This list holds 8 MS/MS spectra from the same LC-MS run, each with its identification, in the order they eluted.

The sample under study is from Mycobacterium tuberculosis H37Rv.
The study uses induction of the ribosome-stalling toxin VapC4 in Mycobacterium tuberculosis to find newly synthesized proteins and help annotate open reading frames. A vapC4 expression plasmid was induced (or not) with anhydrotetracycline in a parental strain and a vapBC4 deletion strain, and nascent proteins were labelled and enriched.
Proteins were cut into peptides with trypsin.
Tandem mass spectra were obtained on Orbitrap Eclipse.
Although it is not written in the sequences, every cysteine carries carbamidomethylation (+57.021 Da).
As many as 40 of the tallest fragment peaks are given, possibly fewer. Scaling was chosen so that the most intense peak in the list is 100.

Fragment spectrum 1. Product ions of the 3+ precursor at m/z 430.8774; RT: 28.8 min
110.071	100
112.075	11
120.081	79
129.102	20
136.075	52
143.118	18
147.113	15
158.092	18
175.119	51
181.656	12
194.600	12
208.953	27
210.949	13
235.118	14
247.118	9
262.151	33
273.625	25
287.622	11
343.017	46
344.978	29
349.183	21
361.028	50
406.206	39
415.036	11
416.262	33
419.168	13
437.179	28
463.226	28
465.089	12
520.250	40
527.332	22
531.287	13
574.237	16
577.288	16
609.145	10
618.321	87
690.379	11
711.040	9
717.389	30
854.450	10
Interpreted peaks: y1 (175.119), y3 (416.262), y4 (531.287), y5 (618.321), y6 (717.389), y7 (854.450), y10++ (577.288), b2 (235.118), b4 (437.179), b5 (574.237), b5++ (287.622), y1-NH3 (158.092), y9-NH3++ (520.250), b4-H2O (419.168), imm(H) (110.071)
Proposed peptide: HPSDHVSDQLR - 99%
Explained intensity: 44%
Species: Mycobacterium tuberculosis
Order not shown by the fragments: S3-D4, Q9-L10

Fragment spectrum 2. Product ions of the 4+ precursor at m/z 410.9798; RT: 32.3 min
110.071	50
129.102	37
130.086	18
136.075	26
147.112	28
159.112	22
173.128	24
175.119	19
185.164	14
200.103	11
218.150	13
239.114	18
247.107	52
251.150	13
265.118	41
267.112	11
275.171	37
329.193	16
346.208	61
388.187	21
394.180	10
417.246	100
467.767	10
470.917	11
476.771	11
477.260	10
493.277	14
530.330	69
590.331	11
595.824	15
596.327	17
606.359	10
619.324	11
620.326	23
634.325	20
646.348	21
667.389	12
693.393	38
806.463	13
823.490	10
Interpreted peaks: y1 (175.119), y3 (329.193), y7 (823.490), y7+++ (275.171), y8++ (476.771), y10++ (595.824), y11++ (646.348), y5-NH3 (596.327), y7-NH3 (806.463), y8-H2O++ (467.767), a2 (185.164), imm(H) (110.071)
Proposed peptide: VLHTTHEPLQRPGR - 90%
Explained intensity: 24%
Species: Mycobacterium tuberculosis
Order not shown by the fragments: V1-H3, T5-H6, P8-R11, P12-G13
Probable co-eluting peptide: EYLAAGAK [z=2] - y1 (147.112), y2 (218.150), y4 (346.208), y5 (417.246), y6 (530.330), y7 (693.393)

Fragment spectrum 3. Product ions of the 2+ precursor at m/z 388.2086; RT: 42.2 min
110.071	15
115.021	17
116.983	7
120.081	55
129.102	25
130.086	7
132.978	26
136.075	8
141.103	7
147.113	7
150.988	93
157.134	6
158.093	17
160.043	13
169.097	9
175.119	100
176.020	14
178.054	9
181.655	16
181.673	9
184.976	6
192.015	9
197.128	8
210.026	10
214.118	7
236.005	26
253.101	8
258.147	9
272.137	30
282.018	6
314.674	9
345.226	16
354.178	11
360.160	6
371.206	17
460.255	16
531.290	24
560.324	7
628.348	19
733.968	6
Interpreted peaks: y1 (175.119), y3 (345.226), y4 (460.255), y5 (531.290), y6 (628.348), y6++ (314.674), y1-NH3 (158.093), imm(F) (120.081)
Proposed peptide: FPADVAR - 99%
Explained intensity: 36%
Species: Mycobacterium tuberculosis
Order not shown by the fragments: V5-A6

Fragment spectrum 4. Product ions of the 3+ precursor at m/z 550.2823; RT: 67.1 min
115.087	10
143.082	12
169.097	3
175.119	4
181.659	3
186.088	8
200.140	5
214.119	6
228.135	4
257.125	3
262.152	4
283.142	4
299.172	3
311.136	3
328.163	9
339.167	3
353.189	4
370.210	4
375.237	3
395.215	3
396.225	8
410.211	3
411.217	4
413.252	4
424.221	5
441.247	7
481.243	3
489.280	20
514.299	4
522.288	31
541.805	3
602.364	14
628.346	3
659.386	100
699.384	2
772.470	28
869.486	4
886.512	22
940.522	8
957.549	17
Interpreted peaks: y1 (175.119), y4 (514.299), y5 (628.346), y6 (699.384)
Proposed peptide: YRDIVDSTANPLER - 90%
Explained intensity: 3%
Species: Mycobacterium tuberculosis
Order not shown by the fragments: Y1-T8, P11-E13
Probable co-eluting peptide: AAANLGINLSR [z=2] - b2 (143.082), b3 (214.119), y2 (262.152), b4 (328.163), y3 (375.237), b5 (441.247), y4 (489.280), y5 (602.364), y6 (659.386), y7 (772.470), y8 (886.512), y9 (957.549)

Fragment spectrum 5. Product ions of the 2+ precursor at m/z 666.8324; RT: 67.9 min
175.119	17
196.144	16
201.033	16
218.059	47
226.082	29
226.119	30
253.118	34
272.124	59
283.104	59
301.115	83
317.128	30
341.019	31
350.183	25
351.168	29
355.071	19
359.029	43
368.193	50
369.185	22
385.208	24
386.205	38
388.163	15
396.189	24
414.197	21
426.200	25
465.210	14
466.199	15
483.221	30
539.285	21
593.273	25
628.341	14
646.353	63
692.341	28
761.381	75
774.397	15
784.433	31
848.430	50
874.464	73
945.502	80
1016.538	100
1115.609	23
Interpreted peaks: y1 (175.119), y6 (646.353), y7 (761.381), y8 (874.464), y9 (945.502), y10 (1016.538), y11 (1115.609), b2 (218.059), b3 (317.128), b4 (388.163), y6-H2O (628.341)
Proposed peptide: GCVAALDGSDVIR - 99%
Explained intensity: 37%
Species: Mycobacterium tuberculosis
Order not shown by the fragments: G1-C2, G8-I12
Probable co-eluting peptide: DGVLVGVVGGGM(ox)AGK [z=2] - b3 (272.124), b4 (385.208), y7 (593.273), y8 (692.341), y10 (848.430)

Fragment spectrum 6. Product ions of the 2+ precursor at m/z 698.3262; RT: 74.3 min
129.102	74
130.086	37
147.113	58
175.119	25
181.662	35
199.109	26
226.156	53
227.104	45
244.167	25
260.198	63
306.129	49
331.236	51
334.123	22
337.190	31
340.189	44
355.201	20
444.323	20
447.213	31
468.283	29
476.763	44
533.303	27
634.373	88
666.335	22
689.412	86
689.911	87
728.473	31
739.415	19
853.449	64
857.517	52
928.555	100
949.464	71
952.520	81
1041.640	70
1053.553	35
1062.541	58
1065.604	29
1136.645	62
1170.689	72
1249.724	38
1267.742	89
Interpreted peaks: y1 (147.113), y2 (260.198), y9 (949.464), y10 (1062.541), b2 (334.123), b3 (447.213), y1-H2O (129.102), y1-NH3 (130.086), a2 (306.129), parent-CH4SO++ (666.335)
Proposed peptide: M(ox)WIDDSSADVIK - 90%
Explained intensity: 25%
Species: Mycobacterium tuberculosis
Order not shown by the fragments: M1-W2, D4-V10
Probable co-eluting peptide: KPEIAEANVLALK [z=2] - b2 (226.156), y3 (331.236), b3 (355.201), y4 (444.323), b4 (468.283), y7 (728.473), b8 (853.449), y8 (857.517), y9 (928.555), b9 (952.520), y10 (1041.640), b10 (1065.604), b11 (1136.645), b12 (1249.724), y12 (1267.742)

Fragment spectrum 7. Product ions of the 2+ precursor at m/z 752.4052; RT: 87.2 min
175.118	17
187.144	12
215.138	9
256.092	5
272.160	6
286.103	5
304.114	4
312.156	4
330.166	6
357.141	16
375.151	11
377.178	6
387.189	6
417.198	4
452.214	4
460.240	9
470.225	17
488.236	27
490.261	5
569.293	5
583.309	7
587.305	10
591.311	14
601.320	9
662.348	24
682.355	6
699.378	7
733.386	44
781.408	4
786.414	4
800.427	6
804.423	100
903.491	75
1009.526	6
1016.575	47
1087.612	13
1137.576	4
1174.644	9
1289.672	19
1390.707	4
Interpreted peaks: y1 (175.118), y3 (377.178), y4 (490.261), y5 (591.311), y6 (662.348), y7 (733.386), y8 (804.423), y9 (903.491), y10 (1016.575), y11 (1087.612), y12 (1174.644), y13 (1289.672), y14 (1390.707), b2 (215.138), b3 (330.166), b4 (417.198), b5 (488.236), b6 (601.320), y8-H2O (786.414), b3-H2O (312.156), b5-H2O (470.225), b6-H2O (583.309), a2 (187.144), a5 (460.240), int SAL (272.160), int TDS-H2O (286.103), int TDS (304.114), int TDSA (375.151), int DSAL (387.189)
Proposed peptide: ITDSALVAAATLSDR - 99%
Explained intensity: 87%
Species: Mycobacterium tuberculosis
Order not shown by the fragments: S13-D14

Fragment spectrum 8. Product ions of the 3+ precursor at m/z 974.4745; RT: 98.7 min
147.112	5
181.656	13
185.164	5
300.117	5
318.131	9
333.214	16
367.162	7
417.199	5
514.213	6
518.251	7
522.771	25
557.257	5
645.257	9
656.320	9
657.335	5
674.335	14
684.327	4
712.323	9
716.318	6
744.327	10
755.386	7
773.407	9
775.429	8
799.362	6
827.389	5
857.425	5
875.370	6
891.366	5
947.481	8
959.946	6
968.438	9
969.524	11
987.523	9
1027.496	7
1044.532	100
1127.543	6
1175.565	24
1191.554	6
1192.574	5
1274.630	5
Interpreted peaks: y1 (147.112), y3 (333.214), y7 (775.429), y9 (947.481), y10 (1044.532), y10++ (522.771), y11 (1175.565), y12 (1274.630), b3 (318.131), b4 (417.199), b5 (518.251), b7 (674.335), b8 (773.407), b10 (987.523), y10-NH3 (1027.496), b3-H2O (300.117), b6-H2O (557.257), b7-H2O (656.320), b8-H2O (755.386), b10-H2O (969.524), int PEGTE (514.213)
Proposed peptide: TTDVTGVVTLPEGTEM(ox)VMPGDNTNISVK - 90%
Explained intensity: 70%
Species: Mycobacterium tuberculosis
Order not shown by the fragments: T1-D3, G6-V7, T9-L10, P11-M16, G20-D21, N22-I25, S26-V27